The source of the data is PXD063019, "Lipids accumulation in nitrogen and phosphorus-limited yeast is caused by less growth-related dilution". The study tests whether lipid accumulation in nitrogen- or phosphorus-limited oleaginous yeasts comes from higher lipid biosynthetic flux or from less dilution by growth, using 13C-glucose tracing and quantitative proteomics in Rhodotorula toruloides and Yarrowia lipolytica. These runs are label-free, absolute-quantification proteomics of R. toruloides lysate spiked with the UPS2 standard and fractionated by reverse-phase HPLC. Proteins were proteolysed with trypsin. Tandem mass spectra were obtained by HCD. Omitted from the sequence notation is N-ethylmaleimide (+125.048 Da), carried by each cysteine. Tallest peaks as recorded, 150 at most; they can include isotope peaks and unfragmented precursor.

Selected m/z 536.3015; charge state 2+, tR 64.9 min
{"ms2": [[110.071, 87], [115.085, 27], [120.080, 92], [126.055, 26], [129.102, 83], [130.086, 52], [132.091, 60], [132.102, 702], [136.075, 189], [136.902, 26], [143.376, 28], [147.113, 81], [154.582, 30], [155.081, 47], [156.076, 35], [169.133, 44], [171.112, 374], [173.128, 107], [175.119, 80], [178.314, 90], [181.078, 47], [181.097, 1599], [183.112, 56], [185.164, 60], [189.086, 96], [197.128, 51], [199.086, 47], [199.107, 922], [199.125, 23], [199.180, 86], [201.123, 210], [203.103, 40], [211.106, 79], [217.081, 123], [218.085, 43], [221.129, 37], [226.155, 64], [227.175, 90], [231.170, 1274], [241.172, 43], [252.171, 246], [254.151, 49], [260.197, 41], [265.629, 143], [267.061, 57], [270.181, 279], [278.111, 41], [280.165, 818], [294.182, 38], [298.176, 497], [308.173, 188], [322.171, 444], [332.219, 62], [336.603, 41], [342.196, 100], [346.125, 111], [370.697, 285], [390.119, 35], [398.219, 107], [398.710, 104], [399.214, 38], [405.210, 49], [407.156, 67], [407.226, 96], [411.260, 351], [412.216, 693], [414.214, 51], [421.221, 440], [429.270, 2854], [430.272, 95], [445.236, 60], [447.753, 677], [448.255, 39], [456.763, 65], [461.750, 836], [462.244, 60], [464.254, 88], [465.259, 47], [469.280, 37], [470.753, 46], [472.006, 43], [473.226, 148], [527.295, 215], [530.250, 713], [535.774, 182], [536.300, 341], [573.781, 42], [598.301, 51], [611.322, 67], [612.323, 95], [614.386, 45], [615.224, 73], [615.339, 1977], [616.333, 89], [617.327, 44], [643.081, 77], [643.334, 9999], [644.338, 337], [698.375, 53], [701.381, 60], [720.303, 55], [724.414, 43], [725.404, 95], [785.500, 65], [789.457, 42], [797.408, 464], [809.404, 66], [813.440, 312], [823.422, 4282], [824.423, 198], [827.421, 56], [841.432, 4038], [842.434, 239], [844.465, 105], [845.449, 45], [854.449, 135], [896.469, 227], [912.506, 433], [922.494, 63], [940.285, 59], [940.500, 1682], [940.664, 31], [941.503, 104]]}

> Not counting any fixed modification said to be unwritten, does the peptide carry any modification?
Nope.

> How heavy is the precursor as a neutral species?
1070.588 Da = 2 × (m/z − 1.00728).

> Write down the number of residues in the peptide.
Number of residues: 10.

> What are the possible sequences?
RGQMGIPTVL, probability 99%

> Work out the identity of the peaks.
132.102 = y1, 171.112 = int(GI), 173.128 = int(TV-CO), 181.097 = int(PT-H2O), 183.112 = int(TV-H2O), 199.107 = int(PT), 201.123 = int(TV), 231.170 = y2, 265.629 = b5^2+, 280.165 = int(PTV-H2O), 298.176 = int(PTV), 322.171 = b6^2+, 332.219 = y3, 370.697 = b7^2+, 411.260 = y4-H2O, 412.216 = b8-H2O^2+, 421.221 = b8^2+, 429.270 = y4, 430.272 = y4 iso1, 445.236 = a4, 461.750 = b9-H2O^2+, 462.244 = b9-NH3^2+, 470.753 = b9^2+, 473.226 = b4, 527.295 = prec-H2O^2+, 530.250 = b5, 536.300 = prec^2+, 615.339 = a6, 643.334 = b6, 644.338 = b6 iso1, 813.440 = a8, 823.422 = b8-H2O, 824.423 = b8-H2O iso1, 841.432 = b8, 842.434 = b8 iso1, 912.506 = a9, 922.494 = b9-H2O, 940.500 = b9, 941.503 = b9 iso1

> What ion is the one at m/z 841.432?
mz=841.432; ion=b8; description=the first 8 residues (RGQMGIPT), charge 1+

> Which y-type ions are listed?
y1, y2, y3 and y4.

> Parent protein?
RHTO0S14e03554g1_1 (RHTO0S_14e03554g, A0A061BBU3, Rhodotorula toruloides), residues 300 to 309 (other genes whose proteins hold it: 3).